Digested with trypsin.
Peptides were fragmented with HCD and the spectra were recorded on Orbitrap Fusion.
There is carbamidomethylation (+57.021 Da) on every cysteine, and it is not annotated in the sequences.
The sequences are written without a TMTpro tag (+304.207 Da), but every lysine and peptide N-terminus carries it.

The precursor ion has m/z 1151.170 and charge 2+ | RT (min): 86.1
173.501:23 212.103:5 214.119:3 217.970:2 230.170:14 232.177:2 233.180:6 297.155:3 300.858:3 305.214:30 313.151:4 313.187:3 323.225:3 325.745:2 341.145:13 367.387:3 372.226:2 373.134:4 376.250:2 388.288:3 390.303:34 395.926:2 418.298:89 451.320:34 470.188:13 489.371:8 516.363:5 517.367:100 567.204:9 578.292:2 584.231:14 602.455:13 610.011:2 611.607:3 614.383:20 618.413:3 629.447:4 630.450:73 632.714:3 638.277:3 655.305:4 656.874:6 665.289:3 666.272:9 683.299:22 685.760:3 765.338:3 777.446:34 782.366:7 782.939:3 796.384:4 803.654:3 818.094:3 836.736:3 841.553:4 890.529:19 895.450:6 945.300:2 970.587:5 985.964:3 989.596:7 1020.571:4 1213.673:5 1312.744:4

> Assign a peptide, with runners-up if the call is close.
IVIPNEENVVIYYK
Conf.: 99%

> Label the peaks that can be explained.
int(PN) (212.103), int(NV) (214.119), cleaved tag (305.214), int(NVV) (313.187), int(PNE) (341.145), int(NEE) (373.134), a1 (390.303), b1 (418.298), y1 (451.320), int(PNEE) (470.188), a2 (489.371), b2 (517.367), int(PNEEN) (584.231), a3 (602.455), y2 (614.383), b3 (630.450), int(PNEENV) (683.299), y3 (777.446), b5 (841.553), y4 (890.529), b6 (970.587), y5 (989.596), b8 (1213.673), b9 (1312.744)

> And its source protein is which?
Exosome RNA helicase MTR4 (Mtrex, A0A8I5ZXU0), residues 615 to 628.

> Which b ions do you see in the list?
b1, b2, b3, b5, b6, b8 and b9.

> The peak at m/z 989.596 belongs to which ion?
m/z: 989.596 | Ion: y5 | Description: the last 5 residues (VIYYK), charge 1+